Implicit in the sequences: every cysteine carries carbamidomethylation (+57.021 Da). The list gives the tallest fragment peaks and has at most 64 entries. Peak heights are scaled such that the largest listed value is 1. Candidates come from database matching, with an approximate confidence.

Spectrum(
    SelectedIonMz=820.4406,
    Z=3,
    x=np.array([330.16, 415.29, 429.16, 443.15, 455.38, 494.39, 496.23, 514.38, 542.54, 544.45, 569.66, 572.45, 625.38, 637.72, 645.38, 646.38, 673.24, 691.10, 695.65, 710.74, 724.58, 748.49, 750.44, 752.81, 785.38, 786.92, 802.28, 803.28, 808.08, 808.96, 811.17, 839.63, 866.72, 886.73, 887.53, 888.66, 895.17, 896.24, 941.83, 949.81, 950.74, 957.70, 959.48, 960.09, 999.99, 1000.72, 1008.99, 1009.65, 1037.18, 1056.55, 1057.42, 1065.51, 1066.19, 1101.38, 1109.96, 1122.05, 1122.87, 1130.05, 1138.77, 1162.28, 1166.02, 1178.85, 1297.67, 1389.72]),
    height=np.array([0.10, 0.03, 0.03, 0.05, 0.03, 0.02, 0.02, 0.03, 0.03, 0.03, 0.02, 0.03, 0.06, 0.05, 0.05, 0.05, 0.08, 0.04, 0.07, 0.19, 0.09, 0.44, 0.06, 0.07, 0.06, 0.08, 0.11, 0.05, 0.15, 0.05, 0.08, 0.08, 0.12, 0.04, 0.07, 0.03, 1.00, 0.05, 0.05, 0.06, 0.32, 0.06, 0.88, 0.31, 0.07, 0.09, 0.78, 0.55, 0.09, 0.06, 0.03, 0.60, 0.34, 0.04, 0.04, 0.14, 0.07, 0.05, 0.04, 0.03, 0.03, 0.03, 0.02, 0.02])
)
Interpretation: TDILVEGVQDDK[Label:13C(6)15N(2)]YK[Label:13C(6)15N(2)]DVNGLVSK[Label:13C(6)15N(2)] (firm, 99%)
Modifications: a heavy SILAC label on K12, a heavy SILAC label on K14 and a heavy SILAC label on K22 | Formula: C88[13C]18H175N21[15N]6O38 | Calculated mass: 2458.3017 Da | Precursor error: -0.7 ppm | Cleavages seen: 12 of 21 | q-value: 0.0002 | Protein match: Phage exonuclease (NWMN_1922, A0A0H3K9M8) | Species: Staphylococcus aureus
Fragment ions:
| m/z | ion |
|---|---|
| 895.17 | y16²⁺ |
| 959.48 | y17²⁺ |
| 1008.99 | y18²⁺ |
| 1065.51 | y19²⁺ |
| 748.49 | y20³⁺ |
| 950.74 | y17-H2O²⁺ |
| 808.08 | y14-H2O²⁺ |
| 1122.05 | y20²⁺ |
| 866.72 | y15²⁺ |
| 802.28 | b14-H2O²⁺ |
| 330.16 | b3 |
| 724.58 | y7 |
| 673.24 | y18³⁺ |
| 839.63 | y8 |
| 811.17 | b14²⁺ |
| 695.65 | y12²⁺ |
| 625.38 | y6 |
| 957.70 | y9-H2O |
| 1109.96 | b20²⁺ |
| 1138.77 | y10 |
| 542.54 | b5 |
| 494.39 | y5-NH3 |

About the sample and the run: Species sampled: Staphylococcus aureus subsp. aureus str. Newman. Digestion enzyme: trypsin. Expect fragment mass errors of up to 0.5 m/z.